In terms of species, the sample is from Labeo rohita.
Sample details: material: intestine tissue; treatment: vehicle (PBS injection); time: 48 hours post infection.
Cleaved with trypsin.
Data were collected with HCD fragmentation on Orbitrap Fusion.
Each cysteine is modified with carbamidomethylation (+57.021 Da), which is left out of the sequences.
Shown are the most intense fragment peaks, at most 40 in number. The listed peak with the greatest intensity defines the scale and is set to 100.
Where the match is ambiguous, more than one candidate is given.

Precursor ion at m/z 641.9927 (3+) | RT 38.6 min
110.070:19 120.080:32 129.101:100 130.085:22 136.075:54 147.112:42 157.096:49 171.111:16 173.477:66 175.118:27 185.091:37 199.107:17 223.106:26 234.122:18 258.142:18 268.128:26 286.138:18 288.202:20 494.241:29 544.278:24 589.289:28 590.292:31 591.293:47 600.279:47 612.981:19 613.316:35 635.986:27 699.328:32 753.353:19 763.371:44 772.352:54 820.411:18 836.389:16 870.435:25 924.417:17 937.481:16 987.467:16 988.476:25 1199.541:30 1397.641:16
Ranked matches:
1. SPTIKPTPDGSKEYFEK - highly likely, 90%
Modified residues: none; Formula: C87H134N20O29; Precursor mass error: -3.3 ppm; Intensity explained: 63%; Bonds covered: 8 of 16; Observed mass: 1922.956 Da
Interpreted peaks:
147.112: y1
987.467: y8
494.241: y8^2
1199.541: y10
600.279: y10^2
1397.641: y12
699.328: y12^2
763.371: y13^2
870.435: y15^2
612.981: y16^3
185.091: b2
286.138: b3
937.481: b9
129.101: y1-H2O
130.085: y1-NH3
268.128: b3-H2O
157.096: a2
258.142: a3
635.986: p-H2O^3
171.111: internal PT-CO
199.107: internal PT
120.080: imm F
136.075: imm Y
613.316: y16^3+i